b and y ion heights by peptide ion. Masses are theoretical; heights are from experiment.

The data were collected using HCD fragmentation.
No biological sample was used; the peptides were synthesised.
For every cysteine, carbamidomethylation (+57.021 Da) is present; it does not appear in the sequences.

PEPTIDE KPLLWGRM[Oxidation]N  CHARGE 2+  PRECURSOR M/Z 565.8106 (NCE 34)
133.06 274 y1
226.15 417 b2
339.24 329 b3
452.32 384 b4
493.22 439 y4
499.78 88 b8++
501.76 669 y8++
638.40 154 b5
679.30 867 y5
792.38 691 y6
905.47 647 y7
1002.52 999 y8

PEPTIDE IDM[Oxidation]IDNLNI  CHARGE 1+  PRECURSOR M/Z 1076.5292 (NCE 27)
229.12 60 b2
246.14 80 y2
376.15 999 b3
473.27 40 y4
489.24 180 b4
604.26 350 b5
718.31 759 b6
831.39 919 b7
945.43 150 b8

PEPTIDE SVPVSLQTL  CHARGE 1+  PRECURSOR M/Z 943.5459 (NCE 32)
132.10 100 y1
187.11 80 b2
233.15 40 y2
284.16 999 b3
361.21 170 y3
383.23 120 b4
470.26 60 b5
474.29 20 y4
561.32 40 y5
583.34 30 b6
711.40 20 b7
757.45 430 y7

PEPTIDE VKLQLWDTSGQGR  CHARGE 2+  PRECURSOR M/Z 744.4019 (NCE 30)
175.12 40 y1
228.17 360 b2
232.14 60 y2
341.25 180 b3
417.22 60 y4
469.31 80 b4
504.25 130 y5
582.40 130 b5
605.30 430 y6
630.82 20 y11++
694.87 340 y12++
720.33 440 y7
768.48 70 b6
883.50 80 b7
906.41 999 y8
1019.49 739 y9
1128.60 20 b10
1147.55 500 y10
1260.63 679 y11

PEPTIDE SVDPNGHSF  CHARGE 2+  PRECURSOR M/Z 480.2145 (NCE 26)
166.09 50 y1
187.11 619 b2
253.12 20 y2
302.13 360 b3
329.65 230 y6++
387.16 300 y7++
390.18 30 y3
436.70 10 y8++
447.20 60 y4
561.24 80 y5
658.29 909 y6
773.32 999 y7

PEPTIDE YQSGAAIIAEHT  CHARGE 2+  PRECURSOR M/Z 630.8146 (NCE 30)
120.07 20 y1
257.12 330 y2
292.13 949 b2
379.16 150 b3
386.17 130 y3
457.20 350 y4
507.22 30 b5
549.28 30 y11++
570.29 330 y5
571.29 60 b11++
578.26 20 b6
683.37 170 y6
691.34 30 b7
754.41 190 y7
825.45 60 y8
882.47 210 y9
969.50 999 y10
1097.56 10 y11